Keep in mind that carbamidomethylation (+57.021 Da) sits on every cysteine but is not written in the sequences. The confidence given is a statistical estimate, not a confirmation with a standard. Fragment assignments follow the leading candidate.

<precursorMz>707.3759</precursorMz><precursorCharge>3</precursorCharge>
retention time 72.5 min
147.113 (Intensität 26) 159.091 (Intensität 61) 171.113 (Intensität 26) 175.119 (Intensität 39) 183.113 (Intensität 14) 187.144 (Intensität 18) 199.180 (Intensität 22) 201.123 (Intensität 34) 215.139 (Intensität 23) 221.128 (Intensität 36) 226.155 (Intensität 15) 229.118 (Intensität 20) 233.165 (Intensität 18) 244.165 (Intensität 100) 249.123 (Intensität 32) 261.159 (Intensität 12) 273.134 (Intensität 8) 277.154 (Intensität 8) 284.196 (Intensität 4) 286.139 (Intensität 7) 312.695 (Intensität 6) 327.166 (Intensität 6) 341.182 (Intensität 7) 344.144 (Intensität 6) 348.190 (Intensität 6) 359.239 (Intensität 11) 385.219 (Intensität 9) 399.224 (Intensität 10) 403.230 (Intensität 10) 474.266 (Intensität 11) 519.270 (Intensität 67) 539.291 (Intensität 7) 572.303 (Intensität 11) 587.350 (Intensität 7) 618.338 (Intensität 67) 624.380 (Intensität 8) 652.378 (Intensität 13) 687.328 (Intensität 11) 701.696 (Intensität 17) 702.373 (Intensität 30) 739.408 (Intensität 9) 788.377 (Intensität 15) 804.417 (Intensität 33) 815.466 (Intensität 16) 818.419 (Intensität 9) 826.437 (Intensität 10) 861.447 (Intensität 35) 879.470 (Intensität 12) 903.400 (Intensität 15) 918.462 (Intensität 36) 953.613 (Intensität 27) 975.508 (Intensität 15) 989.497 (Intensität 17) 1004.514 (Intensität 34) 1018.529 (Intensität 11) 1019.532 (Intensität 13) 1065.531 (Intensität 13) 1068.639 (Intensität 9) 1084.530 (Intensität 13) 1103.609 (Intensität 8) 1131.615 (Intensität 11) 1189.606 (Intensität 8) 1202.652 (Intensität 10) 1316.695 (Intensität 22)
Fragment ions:
175.119 → y1
359.239 → y3
519.270 → y4
618.338 → y5
804.417 → y6
918.462 → y7
989.497 → y8
1189.606 → y10
861.447 → y15^2+
975.508 → y17^2+
171.113 → b2
284.196 → b3
399.224 → b4
1018.529 → b10
1131.615 → b11
1202.652 → b12
1316.695 → b13
701.696 → precursor-NH3^3+
183.113 → SL-H2O internal
201.123 → SL internal
229.118 → LD internal
286.139 → GLD internal
159.091 → imm(W)
1019.532 → b10 isotope
Peptide: LGLDGYRGVSLANWVCLAR [99%]
PTMs: only the fixed ones
Molecular formula: C94H150N28O26S
Explained intensity: 47%
Bonds covered: 12 of 18
Measured neutral mass: 2119.106 Da
Order not shown by the fragments: L1-G2, G5-V9, L17-A18

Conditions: Digestion of the proteins employed trypsin. The experiment used Q Exactive HF as its mass spectrometer.